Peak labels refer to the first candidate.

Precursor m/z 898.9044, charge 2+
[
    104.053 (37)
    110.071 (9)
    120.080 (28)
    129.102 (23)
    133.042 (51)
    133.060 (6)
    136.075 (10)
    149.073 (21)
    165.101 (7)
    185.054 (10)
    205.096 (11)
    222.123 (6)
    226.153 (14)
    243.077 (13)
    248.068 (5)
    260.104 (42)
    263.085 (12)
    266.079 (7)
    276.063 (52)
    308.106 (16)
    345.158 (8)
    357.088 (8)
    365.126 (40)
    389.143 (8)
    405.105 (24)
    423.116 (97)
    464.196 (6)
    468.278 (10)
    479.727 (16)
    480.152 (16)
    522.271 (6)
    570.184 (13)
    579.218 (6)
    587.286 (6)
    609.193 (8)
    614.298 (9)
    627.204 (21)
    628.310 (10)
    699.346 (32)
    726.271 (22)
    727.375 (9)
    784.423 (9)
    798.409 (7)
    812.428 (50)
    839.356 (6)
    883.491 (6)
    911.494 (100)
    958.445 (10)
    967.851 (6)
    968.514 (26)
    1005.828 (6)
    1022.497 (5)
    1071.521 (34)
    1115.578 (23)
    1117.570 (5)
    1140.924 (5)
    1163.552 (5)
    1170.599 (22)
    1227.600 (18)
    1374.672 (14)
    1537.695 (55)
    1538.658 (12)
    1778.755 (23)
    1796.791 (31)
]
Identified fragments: 263.085 (y(2)); 423.116 (y(3)); 570.184 (y(4)); 627.204 (y(5)); 726.271 (y(6)); 839.356 (y(7)); 1537.695 (y(13)); 260.104 (b(2)); 614.298 (b(5)); 727.375 (b(6)); 958.445 (b(8)); 479.727 (b(8)++); 1071.521 (b(9)); 1170.599 (b(10)); 1227.600 (b(11)); 1374.672 (b(12)); 405.105 (y(3)-H2O); 609.193 (y(5)-H2O); 243.077 (b(2)-NH3); 1796.791 (p); 205.096 (GF internal); 226.153 (PK internal); 248.068 (C(+57.02)D-CO internal); 276.063 (C(+57.02)D internal); 308.106 (FC(+57.02) internal); 345.158 (IC(+57.02)A internal); 365.126 (GFC(+57.02) internal); 464.196 (VGFC(+57.02) internal); 468.278 (PKEI internal); 480.152 (GFC(+57.02)D internal); 628.310 (PKEIC(+57.02) internal); 699.346 (PKEIC(+57.02)A internal); 104.053 (immonium M); 120.080 (immonium F); 133.042 (immonium C(cam))
Suggested sequence: MQPKEIC(+57.02)ALVGFC(+57.02)DE (prob. 0.99)
Elemental formula: C76H121N19O25S3
Theoretical neutral mass: 1795.7943 Da
Share of listed intensity explained: 66%
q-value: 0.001
Protein match: Prosaposin (PSAP, P07602)
Position in protein: 259-273
Organism: Homo sapiens
Residues whose order the peaks leave open: M1-Q2, P3-E5, C7-A8, D14-E15

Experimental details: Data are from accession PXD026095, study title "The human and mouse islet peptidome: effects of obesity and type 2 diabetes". Organisms in this study: Homo sapiens and Mus musculus. The study characterises the peptidome of human and mouse pancreatic islets and how obesity and type 2 diabetes affect it, including how much GLP-1 islets make. Islets from high fat diet and chow-fed mice and from nondiabetic and type 2 diabetic donors were compared, together with sorted mouse alpha, beta and delta cells, mouse islet incubation supernatants and plasma from diabetic and control subjects. Protease treatment was omitted before the peptides were measured. The measurements were made on Q Exactive.